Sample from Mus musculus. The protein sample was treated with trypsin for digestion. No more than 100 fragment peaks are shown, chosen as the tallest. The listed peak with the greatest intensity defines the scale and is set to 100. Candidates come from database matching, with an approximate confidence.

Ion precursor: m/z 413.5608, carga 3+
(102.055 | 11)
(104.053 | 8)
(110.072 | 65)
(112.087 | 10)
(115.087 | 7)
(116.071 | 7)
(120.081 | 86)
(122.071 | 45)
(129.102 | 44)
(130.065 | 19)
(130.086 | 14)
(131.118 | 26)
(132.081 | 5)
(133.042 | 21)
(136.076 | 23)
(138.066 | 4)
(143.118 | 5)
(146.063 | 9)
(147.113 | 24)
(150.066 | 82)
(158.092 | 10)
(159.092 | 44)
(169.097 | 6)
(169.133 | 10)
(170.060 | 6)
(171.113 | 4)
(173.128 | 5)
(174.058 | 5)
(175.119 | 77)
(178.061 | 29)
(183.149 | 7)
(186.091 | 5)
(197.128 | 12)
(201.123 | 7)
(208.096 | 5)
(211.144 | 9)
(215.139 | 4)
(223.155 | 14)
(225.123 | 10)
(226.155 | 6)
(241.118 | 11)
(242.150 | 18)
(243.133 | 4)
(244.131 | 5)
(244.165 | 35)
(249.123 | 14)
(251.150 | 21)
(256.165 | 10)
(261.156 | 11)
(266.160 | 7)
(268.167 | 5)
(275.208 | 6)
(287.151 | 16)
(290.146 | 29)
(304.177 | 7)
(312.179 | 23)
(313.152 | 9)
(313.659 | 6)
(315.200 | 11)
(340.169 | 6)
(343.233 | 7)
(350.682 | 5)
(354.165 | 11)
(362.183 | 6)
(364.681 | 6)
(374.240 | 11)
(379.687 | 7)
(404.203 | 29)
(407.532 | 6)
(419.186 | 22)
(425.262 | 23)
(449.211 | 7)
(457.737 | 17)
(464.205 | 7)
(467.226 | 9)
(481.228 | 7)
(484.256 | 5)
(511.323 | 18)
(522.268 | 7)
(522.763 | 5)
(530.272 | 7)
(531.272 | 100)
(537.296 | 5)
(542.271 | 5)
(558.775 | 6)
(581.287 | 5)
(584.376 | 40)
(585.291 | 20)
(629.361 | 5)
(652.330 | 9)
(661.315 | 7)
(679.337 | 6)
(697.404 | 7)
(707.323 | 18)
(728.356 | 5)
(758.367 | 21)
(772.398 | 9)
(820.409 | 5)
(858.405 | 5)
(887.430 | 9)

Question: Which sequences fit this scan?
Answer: FEHKWPVAPK
Conf.: confident

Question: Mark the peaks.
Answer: immonium E (102.055) | immonium H (110.072) | immonium F (120.081) | y1-18 (129.102) | y1-17 (130.086) | y1 (147.113) | immonium W (159.092) | y2-18 (226.155) | y2 (244.165) | a2 (249.123) | y5^2 (256.165) | PVA internal (268.167) | y3 (315.200) | b5^2 (364.681) | b6-18^2 (404.203) | y5 (511.323) | y9-18^2 (537.296) | b4 (542.271) | EHKW internal (581.287) | y6 (697.404) | b5 (728.356)

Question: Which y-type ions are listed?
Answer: y1, y2, y3, y5 and y6.

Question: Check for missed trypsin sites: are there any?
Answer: Total missed: 1 (after K4).

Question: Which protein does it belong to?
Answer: Leucine-rich repeat-containing protein 7 (Lrrc7, Q80TE7), residues 613 to 622.

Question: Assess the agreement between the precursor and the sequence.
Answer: theoretical_mz=413.5609; error=-0.2 ppm.